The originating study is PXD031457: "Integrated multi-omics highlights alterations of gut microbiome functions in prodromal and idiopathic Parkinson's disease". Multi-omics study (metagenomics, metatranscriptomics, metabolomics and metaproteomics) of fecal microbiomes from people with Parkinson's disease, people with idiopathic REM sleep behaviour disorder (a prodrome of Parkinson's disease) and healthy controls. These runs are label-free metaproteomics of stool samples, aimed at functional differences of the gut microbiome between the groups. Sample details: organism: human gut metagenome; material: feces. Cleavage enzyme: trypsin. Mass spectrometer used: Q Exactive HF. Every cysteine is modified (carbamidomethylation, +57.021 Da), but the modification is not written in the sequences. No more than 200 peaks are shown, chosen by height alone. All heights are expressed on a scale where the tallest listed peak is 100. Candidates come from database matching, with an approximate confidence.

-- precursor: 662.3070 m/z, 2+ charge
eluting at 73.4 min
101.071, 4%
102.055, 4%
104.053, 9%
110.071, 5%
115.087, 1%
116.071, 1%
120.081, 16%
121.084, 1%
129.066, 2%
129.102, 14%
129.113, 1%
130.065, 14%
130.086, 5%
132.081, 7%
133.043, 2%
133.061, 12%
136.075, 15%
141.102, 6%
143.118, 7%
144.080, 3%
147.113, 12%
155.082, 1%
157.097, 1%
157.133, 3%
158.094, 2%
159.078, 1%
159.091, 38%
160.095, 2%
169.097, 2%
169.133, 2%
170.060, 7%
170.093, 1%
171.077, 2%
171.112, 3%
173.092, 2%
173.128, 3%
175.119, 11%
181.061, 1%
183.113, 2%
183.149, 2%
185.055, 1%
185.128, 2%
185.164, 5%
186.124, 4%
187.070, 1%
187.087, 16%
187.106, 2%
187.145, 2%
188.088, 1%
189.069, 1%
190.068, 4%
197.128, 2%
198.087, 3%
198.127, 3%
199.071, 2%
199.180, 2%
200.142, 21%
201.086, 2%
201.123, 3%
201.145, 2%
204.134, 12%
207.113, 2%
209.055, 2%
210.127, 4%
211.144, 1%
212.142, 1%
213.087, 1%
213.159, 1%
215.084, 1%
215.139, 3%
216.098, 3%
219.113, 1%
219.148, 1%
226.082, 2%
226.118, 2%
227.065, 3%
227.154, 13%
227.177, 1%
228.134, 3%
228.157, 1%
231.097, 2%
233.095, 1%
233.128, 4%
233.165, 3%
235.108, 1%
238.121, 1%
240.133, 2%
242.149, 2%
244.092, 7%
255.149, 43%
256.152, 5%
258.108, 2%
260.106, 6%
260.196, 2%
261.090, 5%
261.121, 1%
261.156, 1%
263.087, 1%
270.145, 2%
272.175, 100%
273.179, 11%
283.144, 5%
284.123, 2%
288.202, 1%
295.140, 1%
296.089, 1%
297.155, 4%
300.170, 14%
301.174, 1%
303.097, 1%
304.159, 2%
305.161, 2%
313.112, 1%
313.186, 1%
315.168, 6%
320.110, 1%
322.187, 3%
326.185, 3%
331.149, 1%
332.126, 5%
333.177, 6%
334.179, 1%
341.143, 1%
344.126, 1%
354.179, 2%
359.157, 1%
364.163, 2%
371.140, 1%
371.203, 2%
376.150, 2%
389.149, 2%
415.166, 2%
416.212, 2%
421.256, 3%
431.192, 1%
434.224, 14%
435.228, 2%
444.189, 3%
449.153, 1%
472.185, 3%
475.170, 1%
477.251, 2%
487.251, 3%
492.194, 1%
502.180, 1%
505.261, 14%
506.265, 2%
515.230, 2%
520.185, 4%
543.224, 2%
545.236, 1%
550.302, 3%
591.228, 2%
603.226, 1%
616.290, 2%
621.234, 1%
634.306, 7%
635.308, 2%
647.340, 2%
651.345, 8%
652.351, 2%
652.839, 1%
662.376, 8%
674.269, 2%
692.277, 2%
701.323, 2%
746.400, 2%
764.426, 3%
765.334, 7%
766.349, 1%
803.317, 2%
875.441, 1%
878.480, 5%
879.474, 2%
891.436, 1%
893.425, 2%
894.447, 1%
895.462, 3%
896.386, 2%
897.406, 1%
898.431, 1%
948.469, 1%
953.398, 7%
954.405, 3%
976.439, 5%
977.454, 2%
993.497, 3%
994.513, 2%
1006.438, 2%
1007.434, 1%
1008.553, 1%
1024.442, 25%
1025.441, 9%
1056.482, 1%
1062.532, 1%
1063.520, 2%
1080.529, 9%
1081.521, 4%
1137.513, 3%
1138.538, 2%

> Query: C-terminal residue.
The residue is lysine (K).

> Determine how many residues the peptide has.
Number of residues: 12.

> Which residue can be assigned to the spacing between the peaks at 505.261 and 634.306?
The gap comes to 129.045. The residue that fits is glutamate (E), residue mass 129.043.

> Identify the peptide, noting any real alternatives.
WIAGMMEATEGK
Confidence in the match: 0.99

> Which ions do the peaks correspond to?
int(AG-CO) 101.071 | immonium E 102.055 | immonium M 104.053 | int(AG) 129.066 | y1-H2O 129.102 | y1-NH3 130.086 | y1 147.113 | int(AT-H2O) 155.082 | int(IA-CO) 157.133 | int(EG-CO) 159.078 | immonium W 159.091 | immonium W isotope 160.095 | int(AT) 173.092 | int(IA) 185.128 | y2-H2O 186.124 | int(EG) 187.070 | y2-NH3 187.106 | int(GM) 189.069 | int(EA) 201.086 | y2 204.134 | int(TE-H2O) 213.087 | int(TE) 231.097 | int(ME-CO) 233.095 | int(IAG) 242.149 | int(AGM) 260.106 | int(ME) 261.090 | int(MM) 263.087 | a2 272.175 | a2 isotope 273.179 | b2 300.170 | b2 isotope 301.174 | y3-H2O 315.168 | int(GMM) 320.110 | int(MEA) 332.126 | y3 333.177 | y3 isotope 334.179 | int(ATEG) 359.157 | b3 371.203 | y4-H2O 416.212 | y4 434.224 | y4 isotope 435.228 | int(GMME) 449.153 | y5-H2O 487.251 | y5 505.261 | y5 isotope 506.265 | y6-H2O 616.290 | y6 634.306 | y6 isotope 635.308 | y8 896.386 | y9 953.398 | y9 isotope 954.405 | y10-H2O 1006.438 | y10-H2O isotope 1007.434 | y10 1024.442 | y10 isotope 1025.441

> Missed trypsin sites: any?
No, none.